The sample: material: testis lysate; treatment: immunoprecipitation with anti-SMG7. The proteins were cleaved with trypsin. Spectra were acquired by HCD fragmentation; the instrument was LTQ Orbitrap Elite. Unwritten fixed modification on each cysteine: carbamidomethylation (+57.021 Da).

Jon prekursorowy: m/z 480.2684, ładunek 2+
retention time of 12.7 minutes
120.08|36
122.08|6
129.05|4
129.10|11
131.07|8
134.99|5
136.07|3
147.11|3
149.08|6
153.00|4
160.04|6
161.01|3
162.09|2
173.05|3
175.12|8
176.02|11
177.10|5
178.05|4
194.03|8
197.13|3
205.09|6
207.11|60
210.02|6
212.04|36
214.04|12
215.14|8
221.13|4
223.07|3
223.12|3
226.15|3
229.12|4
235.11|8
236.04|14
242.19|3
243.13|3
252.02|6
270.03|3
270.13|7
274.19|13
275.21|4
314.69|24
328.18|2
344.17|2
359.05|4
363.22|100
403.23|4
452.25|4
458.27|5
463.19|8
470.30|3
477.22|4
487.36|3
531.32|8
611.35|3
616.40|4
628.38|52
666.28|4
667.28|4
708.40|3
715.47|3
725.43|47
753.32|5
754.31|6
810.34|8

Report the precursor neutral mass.
The neutral mass is 958.522 Da, from (m/z − 1.00728) × 2.

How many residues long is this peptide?
8 residues long.

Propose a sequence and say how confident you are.
1) SFPPKEVR (0.99)

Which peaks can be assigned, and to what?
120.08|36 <imm. F>
122.08|6 <?>
129.05|4 <?>
129.10|11 <?>
131.07|8 <?>
134.99|5 <?>
136.07|3 <?>
147.11|3 <?>
149.08|6 <?>
153.00|4 <?>
160.04|6 <?>
161.01|3 <?>
162.09|2 <?>
173.05|3 <?>
175.12|8 <y(1)>
176.02|11 <?>
177.10|5 <?>
178.05|4 <?>
194.03|8 <?>
197.13|3 <?>
205.09|6 <?>
207.11|60 <a(2)>
210.02|6 <?>
212.04|36 <?>
214.04|12 <?>
215.14|8 <?>
221.13|4 <?>
223.07|3 <?>
223.12|3 <?>
226.15|3 <int(PK)>
229.12|4 <int(EV)>
235.11|8 <b(2)>
236.04|14 <?>
242.19|3 <?>
243.13|3 <?>
252.02|6 <?>
270.03|3 <?>
270.13|7 <?>
274.19|13 <y(2)>
275.21|4 <?>
314.69|24 <y(5)^2+>
328.18|2 <?>
344.17|2 <?>
359.05|4 <?>
363.22|100 <y(6)^2+>
403.23|4 <y(3)>
452.25|4 <int(PPKE)>
458.27|5 <?>
463.19|8 <?>
470.30|3 <?>
477.22|4 <?>
487.36|3 <?>
531.32|8 <y(4)>
611.35|3 <y(5)-NH3>
616.40|4 <?>
628.38|52 <y(5)>
666.28|4 <?>
667.28|4 <?>
708.40|3 <y(6)-NH3>
715.47|3 <?>
725.43|47 <y(6)>
753.32|5 <?>
754.31|6 <?>
810.34|8 <?>

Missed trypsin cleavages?
Yes: after K5 (1 in all).